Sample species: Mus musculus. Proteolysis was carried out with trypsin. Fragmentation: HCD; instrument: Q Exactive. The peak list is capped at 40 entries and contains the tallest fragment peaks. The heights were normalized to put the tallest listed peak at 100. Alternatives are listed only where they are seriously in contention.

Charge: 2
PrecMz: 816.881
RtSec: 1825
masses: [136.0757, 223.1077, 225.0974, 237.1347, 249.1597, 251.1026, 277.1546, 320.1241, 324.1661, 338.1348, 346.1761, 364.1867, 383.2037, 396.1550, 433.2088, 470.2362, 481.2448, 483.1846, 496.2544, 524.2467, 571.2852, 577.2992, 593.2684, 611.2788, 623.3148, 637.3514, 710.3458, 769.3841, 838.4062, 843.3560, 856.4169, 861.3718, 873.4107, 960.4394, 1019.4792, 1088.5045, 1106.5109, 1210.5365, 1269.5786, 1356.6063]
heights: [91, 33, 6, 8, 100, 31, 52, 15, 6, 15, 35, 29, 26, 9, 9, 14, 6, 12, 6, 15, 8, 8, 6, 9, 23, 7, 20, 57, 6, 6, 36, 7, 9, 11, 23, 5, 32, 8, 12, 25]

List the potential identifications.
LYSYSYSPTTSHVGA
Est. probability: 0.99
Also possible: n/a

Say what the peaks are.
a2 at 249.1597; immonium Y at 136.0757; y8 at 769.3841; b2 at 277.1546; y9 at 856.4169; b3-H2O at 346.1761; internal-YS-CO at 223.1077; y11 at 1106.5109; internal-YS at 251.1026; b3 at 364.1867; y4 at 383.2037; y13 at 1356.6063; internal-PTTSHV at 623.3148; y10 at 1019.4792; internal-SYS-H2O at 320.1241; internal-SYS at 338.1348; internal-PTTSH at 524.2467; y5 at 470.2362; y12 at 1269.5786; y6 at 571.2852; internal-HV at 237.1347; internal-SHV at 324.1661; internal-SH at 225.0974; y9-H2O at 838.4062; y11-H2O at 1088.5045

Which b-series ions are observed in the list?
b2 and b3.

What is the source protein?
Ribosome biogenesis protein WDR12 (Wdr12, Q9JJA4), residues 409 to 423.

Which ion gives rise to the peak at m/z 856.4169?
That peak, m/z 856.4169, is y9: the last 9 residues (SPTTSHVGA), charge 1+.

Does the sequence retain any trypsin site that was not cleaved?
None present.